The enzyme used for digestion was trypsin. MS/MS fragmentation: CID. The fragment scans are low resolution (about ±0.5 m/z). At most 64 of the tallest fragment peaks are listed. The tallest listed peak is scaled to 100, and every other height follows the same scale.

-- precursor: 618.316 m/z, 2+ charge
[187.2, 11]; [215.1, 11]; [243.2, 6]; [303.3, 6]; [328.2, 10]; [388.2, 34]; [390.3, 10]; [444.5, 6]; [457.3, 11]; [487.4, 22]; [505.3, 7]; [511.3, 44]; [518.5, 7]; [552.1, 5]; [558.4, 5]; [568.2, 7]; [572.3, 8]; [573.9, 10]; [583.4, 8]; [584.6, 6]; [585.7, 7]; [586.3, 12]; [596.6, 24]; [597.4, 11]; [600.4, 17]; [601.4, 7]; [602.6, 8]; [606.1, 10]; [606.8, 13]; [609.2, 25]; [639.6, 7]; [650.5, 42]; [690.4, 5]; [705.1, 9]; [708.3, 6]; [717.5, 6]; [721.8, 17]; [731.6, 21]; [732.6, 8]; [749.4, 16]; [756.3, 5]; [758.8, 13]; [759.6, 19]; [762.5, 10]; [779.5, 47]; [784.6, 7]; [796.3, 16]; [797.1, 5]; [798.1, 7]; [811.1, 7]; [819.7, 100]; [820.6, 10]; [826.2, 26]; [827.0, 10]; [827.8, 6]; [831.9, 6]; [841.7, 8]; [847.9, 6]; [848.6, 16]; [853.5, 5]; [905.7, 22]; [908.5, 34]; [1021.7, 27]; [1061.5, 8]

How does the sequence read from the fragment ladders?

Precursor m/z = 618.316, charge = 2+, neutral mass = 1234.617 Da.

y series, C-terminal end first, starting from the mass of water plus a proton (19.018):
y? 388.2: +369.2 = residues not identified by this step
y? 487.4: +99.2 = V
y? 650.5: +163.1 = Y
y? 779.5: +129.0 = E
y? 908.5: +129.0 = E
y? 1021.7: +113.2 = L/I
Whole peptide (MH+) minus the last y ion: 213.9 = a gap (could be D + V, or L/I + T, in either order)

Series: b; read from: N-terminus; start: a proton (1.007):
b2 215.1: +214.1 = a gap (could be D + V, or L/I + T, in either order)
b3 328.2: +113.1 = L/I
b4 457.3: +129.1 = E
b5 586.3: +129.0 = E
b6 749.4: +163.1 = Y
b7 848.6: +99.2 = V
b9 1061.5: +212.9 = a gap (could be G + R, or N + V, in either order)
From the final b ion to the whole peptide (MH+ minus water): 156.1 = R

Partial sequence: <214.1>LEEYV<212.9>R. L stands for leucine or isoleucine, which have the same mass.

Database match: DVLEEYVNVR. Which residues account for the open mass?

The gap of 214.1 is DV, calculated 214.095.
The gap of 212.9 is NV, calculated 213.111.
Its calculated mass is 1234.619 Da, and the precursor gives 1234.617.

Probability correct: 99%
Interpreted peaks:
- a2, 187.2
- b2, 215.1
- b3, 328.2
- y3, 388.2
- y6^2, 390.3
- b4, 457.3
- y4, 487.4
- y8^2, 511.3
- a5, 558.4
- b5, 586.3
- y5, 650.5
- b6, 749.4
- y6, 779.5
- b7, 848.6
- y7, 908.5
- y8, 1021.7
- b9, 1061.5